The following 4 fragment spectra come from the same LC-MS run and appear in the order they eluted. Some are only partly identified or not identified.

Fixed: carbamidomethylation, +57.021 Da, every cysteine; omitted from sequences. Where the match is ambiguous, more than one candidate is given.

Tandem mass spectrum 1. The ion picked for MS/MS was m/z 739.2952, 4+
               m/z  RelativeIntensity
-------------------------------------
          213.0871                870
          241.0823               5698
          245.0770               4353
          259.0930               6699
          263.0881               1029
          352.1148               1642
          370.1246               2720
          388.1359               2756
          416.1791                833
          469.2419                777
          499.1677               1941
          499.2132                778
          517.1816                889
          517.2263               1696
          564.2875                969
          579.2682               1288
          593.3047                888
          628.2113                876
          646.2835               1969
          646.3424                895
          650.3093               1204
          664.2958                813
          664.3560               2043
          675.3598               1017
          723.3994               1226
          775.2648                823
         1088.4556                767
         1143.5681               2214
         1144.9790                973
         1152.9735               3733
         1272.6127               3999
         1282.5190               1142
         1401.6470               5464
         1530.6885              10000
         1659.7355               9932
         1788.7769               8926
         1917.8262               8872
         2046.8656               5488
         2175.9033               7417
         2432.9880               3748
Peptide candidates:
* RKKVEEEDEEEEEEEEEEEEEED (99%)
Precursor error: +1.3 ppm; Share of listed intensity explained: 76%; Organism: Homo sapiens; Neutral mass: 2953.152 Da
Peak assignments: 241.0823 -> EE-18 internal; 245.0770 -> y2-18; 259.0930 -> EE internal; 263.0881 -> y2; 370.1246 -> EEE-18 internal; 388.1359 -> EEE internal; 517.1816 -> EEEE internal; 1088.4556 -> b17^2; 1143.5681 -> b9; 1152.9735 -> b18^2; 1272.6127 -> b10; 1401.6470 -> b11; 1530.6885 -> b12; 1659.7355 -> b13; 1788.7769 -> b14; 1917.8262 -> b15; 2046.8656 -> b16; 2175.9033 -> b17

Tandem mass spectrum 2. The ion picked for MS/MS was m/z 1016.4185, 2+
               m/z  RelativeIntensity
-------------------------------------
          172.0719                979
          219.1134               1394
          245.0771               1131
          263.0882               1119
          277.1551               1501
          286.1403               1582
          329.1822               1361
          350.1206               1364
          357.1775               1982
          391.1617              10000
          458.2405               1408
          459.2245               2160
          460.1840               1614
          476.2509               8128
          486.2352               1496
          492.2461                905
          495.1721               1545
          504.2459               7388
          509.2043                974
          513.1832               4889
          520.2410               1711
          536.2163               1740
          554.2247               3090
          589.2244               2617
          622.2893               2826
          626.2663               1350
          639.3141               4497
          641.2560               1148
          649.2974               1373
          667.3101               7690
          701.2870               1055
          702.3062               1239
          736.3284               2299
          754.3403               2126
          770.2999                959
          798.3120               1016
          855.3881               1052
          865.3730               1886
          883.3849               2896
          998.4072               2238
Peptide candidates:
* GSGGGGGGGGQSQSWNQGYGNY (60%)
Neutral mass: 2030.822 Da
Peak assignments: 701.2870 -> y6; 798.3120 -> b12-18

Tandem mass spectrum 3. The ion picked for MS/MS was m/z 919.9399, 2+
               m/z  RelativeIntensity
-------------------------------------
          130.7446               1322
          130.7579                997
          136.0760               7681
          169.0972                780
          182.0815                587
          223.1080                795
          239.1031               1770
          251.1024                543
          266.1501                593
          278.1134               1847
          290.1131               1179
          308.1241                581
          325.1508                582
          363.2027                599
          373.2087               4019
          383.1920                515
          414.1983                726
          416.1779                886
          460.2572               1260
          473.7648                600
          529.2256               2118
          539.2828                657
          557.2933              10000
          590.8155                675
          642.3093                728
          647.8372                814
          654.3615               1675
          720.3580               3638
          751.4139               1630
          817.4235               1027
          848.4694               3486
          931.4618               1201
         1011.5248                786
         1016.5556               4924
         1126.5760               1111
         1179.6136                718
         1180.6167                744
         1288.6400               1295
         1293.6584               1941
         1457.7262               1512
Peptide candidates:
* APPPPPPPPPAYNYGSYG (99%)
Precursor error: -1.2 ppm; Share of listed intensity explained: 46%; Organism: Homo sapiens; Neutral mass: 1837.865 Da
Peak assignments: 136.0760 -> Imm-Y; 169.0972 -> b2; 223.1080 -> SY-28 internal; 239.1031 -> y2; 251.1024 -> SY internal; 266.1501 -> b3; 278.1134 -> YN internal; 308.1241 -> y3-18; 363.2027 -> b4; 460.2572 -> b5; 654.3615 -> b7; 751.4139 -> b8; 848.4694 -> b9; 1016.5556 -> b11; 1179.6136 -> b12; 1180.6167 -> b12 13C; 1293.6584 -> b13

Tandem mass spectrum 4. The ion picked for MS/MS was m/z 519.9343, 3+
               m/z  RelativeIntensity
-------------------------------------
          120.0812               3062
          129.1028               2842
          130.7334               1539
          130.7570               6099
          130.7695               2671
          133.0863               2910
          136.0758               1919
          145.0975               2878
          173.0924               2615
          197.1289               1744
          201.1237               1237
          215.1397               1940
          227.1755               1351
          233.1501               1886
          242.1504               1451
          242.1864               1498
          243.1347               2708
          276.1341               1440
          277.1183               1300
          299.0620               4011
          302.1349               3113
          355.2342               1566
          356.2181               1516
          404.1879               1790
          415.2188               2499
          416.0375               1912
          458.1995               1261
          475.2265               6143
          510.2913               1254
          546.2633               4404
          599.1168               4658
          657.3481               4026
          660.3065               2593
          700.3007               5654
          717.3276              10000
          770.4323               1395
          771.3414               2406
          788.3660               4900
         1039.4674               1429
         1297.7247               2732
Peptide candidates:
* TAEILELAGNAARDN (99%)
Precursor error: +1.0 ppm; Share of listed intensity explained: 59%; Neutral mass: 1556.781 Da
Peak assignments: 145.0975 -> a2; 173.0924 -> b2; 215.1397 -> EI-28 internal; 227.1755 -> IL internal; 242.1504 -> LAG internal; 243.1347 -> EI internal; 302.1349 -> b3; 356.2181 -> EIL internal; 404.1879 -> y3; 415.2188 -> b4; 458.1995 -> y4-17; 475.2265 -> y4; 510.2913 -> b5-18; 546.2633 -> y5; 657.3481 -> b6; 660.3065 -> y6; 700.3007 -> y7-17; 717.3276 -> y7; 770.4323 -> b7; 771.3414 -> y8-17; 788.3660 -> y8

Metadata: Species: Homo sapiens. The study profiles MHC class I-presented peptides of human induced pluripotent stem cells to find pluripotency-associated peptides that could serve as shared tumor-specific antigens. Three iPSC lines were analysed either untreated or after interferon gamma treatment to raise MHC-I levels, each in two technical injections. The experiment did not involve protease digestion of the sample. Instrument used: Q Exactive HF.